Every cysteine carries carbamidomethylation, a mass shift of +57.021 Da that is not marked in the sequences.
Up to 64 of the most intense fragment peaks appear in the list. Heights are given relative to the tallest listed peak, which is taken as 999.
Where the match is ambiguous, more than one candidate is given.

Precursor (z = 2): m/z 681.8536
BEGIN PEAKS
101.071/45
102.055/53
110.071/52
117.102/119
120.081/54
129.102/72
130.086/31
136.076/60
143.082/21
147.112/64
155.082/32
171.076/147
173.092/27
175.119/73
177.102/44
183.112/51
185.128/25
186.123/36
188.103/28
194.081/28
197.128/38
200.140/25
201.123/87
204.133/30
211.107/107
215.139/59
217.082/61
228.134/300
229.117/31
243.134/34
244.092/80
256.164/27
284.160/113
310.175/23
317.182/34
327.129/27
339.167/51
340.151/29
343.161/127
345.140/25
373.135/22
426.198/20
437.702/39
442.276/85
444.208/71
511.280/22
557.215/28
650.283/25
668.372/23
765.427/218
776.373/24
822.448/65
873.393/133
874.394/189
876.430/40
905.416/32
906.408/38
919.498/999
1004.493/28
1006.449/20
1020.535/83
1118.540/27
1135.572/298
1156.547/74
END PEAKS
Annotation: 175.119 y1+, 442.276 y4+, 668.372 y6+, 765.427 y7+, 822.448 y8+, 919.498 y9+, 1135.572 y11+, 228.134 b2+, 343.161 b3+, 444.208 b4+, 1118.540 y11-NH3+, 211.107 b2-NH3+, 426.198 b4-H2O+, 200.140 a2+, 155.082 int PG, 217.082 int DT, 244.092 int QD, 327.129 int QDT-H2O, 345.140 int QDT, 101.071 imm. Q, 102.055 imm. E
Possible sequences:
- VQDTPGPPEGPLR (very high)
Calculated mass: 1361.6939 Da
Bond coverage: 8 of 12
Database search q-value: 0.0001
Source protein: Titin isoform X1 (ttn.2, A0AC58GHF7)
Position in protein: 26743-26755
Species: Danio rerio
Order not fixed by the main ion series: V1-Q2, P8-E9, G10-L12

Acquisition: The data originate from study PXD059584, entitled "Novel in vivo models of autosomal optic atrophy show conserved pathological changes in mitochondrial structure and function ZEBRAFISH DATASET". The sample was sourced from Danio rerio. The digesting enzyme was trypsin. The experiment used Q Exactive as its mass spectrometer. Note that fragments of known charge are reported as if singly charged.